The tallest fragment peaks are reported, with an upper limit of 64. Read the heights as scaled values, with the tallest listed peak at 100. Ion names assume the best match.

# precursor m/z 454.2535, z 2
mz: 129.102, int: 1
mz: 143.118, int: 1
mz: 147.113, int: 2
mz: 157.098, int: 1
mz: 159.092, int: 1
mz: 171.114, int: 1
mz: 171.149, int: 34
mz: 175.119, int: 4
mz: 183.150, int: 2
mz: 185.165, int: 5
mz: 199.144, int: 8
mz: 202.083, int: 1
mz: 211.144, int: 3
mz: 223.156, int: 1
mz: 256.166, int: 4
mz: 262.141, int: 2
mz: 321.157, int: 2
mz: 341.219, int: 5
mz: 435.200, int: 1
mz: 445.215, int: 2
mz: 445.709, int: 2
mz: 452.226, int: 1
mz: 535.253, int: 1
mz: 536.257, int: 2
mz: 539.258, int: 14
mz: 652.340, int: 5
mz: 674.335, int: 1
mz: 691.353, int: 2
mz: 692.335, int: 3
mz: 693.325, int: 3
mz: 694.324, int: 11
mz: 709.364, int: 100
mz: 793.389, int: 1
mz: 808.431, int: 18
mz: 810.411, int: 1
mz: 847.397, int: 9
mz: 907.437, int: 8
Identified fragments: [(175.12, "y_1 +R"), (452.23, "y_3 +NY"), (539.26, "y_4 +S"), (652.34, "y_5 +L"), (709.36, "y_6 +G"), (808.43, "y_7 +V"), (199.14, "b_2 +VV"), (256.17, "b_3 +G"), (321.16, "y_2-NH3"), (435.20, "y_3-NH3"), (691.35, "y_6-H2O"), (692.34, "y_6-NH3"), (171.15, "a_2"), (129.10, "internal VG-CO"), (143.12, "internal GL-CO"), (157.10, "internal VG"), (171.11, "internal GL"), (202.08, "internal SN")]
Rank 1: VVGLSNYR [near certain]
Elemental formula: C40H66N12O12 | Backbone bonds with an ion: 6 of 7 | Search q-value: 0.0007 | Stretches of unproven order: N6-Y7

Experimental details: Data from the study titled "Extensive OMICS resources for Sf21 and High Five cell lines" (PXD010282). Species in the dataset: Spodoptera frugiperda and Trichoplusia ni. Proteins were proteolysed with trypsin. Note that fragments of known charge are reported as if singly charged.